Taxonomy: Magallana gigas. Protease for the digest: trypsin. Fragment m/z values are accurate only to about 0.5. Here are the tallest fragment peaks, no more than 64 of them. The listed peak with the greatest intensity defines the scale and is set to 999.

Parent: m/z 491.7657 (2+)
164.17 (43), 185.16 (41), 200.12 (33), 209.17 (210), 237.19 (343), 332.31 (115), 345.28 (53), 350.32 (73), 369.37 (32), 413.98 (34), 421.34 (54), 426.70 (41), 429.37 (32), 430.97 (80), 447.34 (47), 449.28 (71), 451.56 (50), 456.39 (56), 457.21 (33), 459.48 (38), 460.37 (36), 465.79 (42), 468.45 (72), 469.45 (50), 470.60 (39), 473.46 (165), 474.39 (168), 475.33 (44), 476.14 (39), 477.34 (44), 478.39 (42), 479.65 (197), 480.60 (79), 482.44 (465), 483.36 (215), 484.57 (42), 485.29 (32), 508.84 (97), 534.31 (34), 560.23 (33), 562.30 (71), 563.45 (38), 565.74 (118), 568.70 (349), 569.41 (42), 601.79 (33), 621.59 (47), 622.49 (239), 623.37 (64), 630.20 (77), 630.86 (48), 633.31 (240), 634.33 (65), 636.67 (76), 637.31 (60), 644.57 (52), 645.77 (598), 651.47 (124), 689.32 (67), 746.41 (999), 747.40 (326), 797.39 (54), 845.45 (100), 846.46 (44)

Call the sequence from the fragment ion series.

Neutral precursor mass: 981.517 Da, from m/z 491.7657 at charge 2+.

y-ion ladder, read starting at the C-terminus, from H2O plus a proton (19.018):
y? 449.28: +430.26 = residues not identified by this step
y? 562.30: +113.02 = L/I
y? 633.31: +71.01 = A
y? 746.41: +113.10 = L/I
y? 845.45: +99.04 = V
From the last y ion to the whole peptide (MH+): 137.07 = H

b ladder (N-terminus first), start = proton (1.007):
b2 237.19: +236.18 = a mass that would fit H + V
b3 350.32: +113.13 = L/I
b4 421.34: +71.02 = A
b5 534.31: +112.97 = L/I
From the end of the b ladder to the whole peptide (MH+, less water): 430.20 = residues not identified by this step

What the steps support is HVLAL[430.26]; they leave the rest open. Each L may be isoleucine.

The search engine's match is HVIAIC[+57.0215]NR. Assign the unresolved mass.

The gap of 430.26 is C[+57.0215]NR, calculated 430.175.
Whole peptide: calculated 981.518 Da, measured 981.517.

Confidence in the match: 99%
Ions assigned:
ion	m/z
a_2	209.17
b_2	237.19
b_3-H2O	332.31
b_3	350.32
b_4	421.34
y_3	449.28
parent-H2O++	482.44
b_5	534.31
y_4	562.30
y_5	633.31
y_5 isotope	634.33
y_6	746.41
y_6 isotope	747.40
y_7	845.45
y_7 isotope	846.46